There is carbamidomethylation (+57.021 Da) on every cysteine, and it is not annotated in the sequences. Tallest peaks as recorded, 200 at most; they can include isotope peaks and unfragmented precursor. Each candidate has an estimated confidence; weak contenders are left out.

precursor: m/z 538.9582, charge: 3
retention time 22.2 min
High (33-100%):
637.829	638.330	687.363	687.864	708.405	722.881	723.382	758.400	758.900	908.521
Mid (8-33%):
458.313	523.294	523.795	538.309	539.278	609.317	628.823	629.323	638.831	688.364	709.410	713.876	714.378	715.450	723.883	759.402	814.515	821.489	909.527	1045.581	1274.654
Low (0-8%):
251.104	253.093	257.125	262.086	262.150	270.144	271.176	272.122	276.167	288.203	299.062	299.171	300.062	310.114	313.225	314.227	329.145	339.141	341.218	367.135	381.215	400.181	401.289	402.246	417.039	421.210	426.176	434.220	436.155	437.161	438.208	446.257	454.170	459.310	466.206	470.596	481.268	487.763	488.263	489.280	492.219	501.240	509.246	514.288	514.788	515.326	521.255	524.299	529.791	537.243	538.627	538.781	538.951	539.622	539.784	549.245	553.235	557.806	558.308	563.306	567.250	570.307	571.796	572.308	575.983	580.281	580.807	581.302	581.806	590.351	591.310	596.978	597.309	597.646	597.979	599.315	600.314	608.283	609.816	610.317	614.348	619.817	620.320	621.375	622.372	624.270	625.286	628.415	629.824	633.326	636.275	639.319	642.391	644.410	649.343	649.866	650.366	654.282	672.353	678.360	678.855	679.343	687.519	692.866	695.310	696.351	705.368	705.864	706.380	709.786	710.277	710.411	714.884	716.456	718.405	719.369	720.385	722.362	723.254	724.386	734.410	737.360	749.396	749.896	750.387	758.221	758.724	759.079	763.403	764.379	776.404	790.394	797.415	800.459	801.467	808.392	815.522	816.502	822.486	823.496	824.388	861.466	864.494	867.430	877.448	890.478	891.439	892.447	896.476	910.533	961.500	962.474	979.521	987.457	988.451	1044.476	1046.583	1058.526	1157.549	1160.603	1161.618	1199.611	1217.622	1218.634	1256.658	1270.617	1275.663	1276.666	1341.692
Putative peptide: VAAVGGDHSISYGIIR
Match confidence: 99%
Modifications: none | Chemical formula: C71H115N21O22 | Theoretical neutral mass: 1613.8526 Da | Mass error: +0.1 ppm | Share of listed intensity explained: 76% | Backbone bonds with an ion: 14 of 15 | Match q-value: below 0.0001 | Order not shown by the fragments: I15-R16
Matched peaks: {"288.203": "y2", "401.289": "y3", "458.313": "y4", "621.375": "y5", "708.405": "y6", "821.489": "y7", "908.521": "y8", "1045.581": "y9", "523.294": "y9++", "1160.603": "y10", "580.807": "y10++", "1217.622": "y11", "609.317": "y11++", "1274.654": "y12", "637.829": "y12++", "687.363": "y13++", "722.881": "y14++", "758.400": "y15++", "341.218": "b4", "1157.549": "b12", "271.176": "y2-NH3", "402.246": "y7-H2O++", "514.288": "y9-H2O++", "571.796": "y10-H2O++", "1199.611": "y11-H2O", "628.823": "y12-H2O++", "678.360": "y13-H2O++", "713.876": "y14-H2O++", "749.396": "y15-H2O++", "313.225": "a4", "251.104": "SY internal", "253.093": "DH internal", "299.171": "AAVG internal", "310.114": "GDH internal", "329.145": "VGGD internal", "367.135": "GGDH internal", "421.210": "ISYG internal", "314.227": "a4 iso1", "514.788": "y9-H2O++ iso1", "523.795": "y9++ iso1", "524.299": "y9++ iso2", "609.816": "y11++ iso1", "610.317": "y11++ iso2", "629.323": "y12-H2O++ iso1", "629.824": "y12-H2O++ iso2", "638.330": "y12++ iso1", "638.831": "y12++ iso2", "678.855": "y13-H2O++ iso1", "687.864": "y13++ iso1", "688.364": "y13++ iso2", "709.410": "y6 iso1", "710.411": "y6 iso2", "714.378": "y14-H2O++ iso1", "714.884": "y14-H2O++ iso2", "723.382": "y14++ iso1", "723.883": "y14++ iso2", "724.386": "y14++ iso3", "749.896": "y15-H2O++ iso1", "758.900": "y15++ iso1", "759.402": "y15++ iso2", "822.486": "y7 iso1", "823.496": "y7 iso2", "909.527": "y8 iso1", "910.533": "y8 iso2", "1046.583": "y9 iso1", "1218.634": "y11 iso1", "1275.663": "y12 iso1", "1276.666": "y12 iso2"}

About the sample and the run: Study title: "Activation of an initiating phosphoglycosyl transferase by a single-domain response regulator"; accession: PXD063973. This sample is of Myxococcus xanthus DK 1622 origin. Recorded for this sample: strain: DK1622 background; material: cells. Enzyme used for proteolysis: trypsin. MS2 spectra: HCD, acquired on Orbitrap Exploris 480.